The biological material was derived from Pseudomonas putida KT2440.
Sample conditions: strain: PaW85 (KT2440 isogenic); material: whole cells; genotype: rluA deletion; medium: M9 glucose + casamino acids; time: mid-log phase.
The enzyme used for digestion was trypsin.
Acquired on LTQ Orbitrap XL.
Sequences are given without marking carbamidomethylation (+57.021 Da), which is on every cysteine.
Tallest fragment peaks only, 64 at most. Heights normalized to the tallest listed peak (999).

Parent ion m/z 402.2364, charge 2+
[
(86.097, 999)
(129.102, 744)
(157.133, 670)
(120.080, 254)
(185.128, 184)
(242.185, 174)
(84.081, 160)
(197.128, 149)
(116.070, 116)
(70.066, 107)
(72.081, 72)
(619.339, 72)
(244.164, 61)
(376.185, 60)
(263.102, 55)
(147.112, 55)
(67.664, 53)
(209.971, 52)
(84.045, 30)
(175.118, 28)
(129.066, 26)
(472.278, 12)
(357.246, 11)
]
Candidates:
#1 ALFDLKP (confidence 50%)
#2 ALFDIKP (confidence 50%)
Observed mass: 802.458 Da
Identified fragments (best match):
70.07  imm(P)
84.08  imm(K-NH3)
86.10  imm(L/I)
116.07  y1
120.08  imm(F)
157.13  a2
185.13  b2
242.19  int. LK
244.16  y2
263.10  int. FD
357.25  y3
376.19  int. LFD
472.28  y4
619.34  y5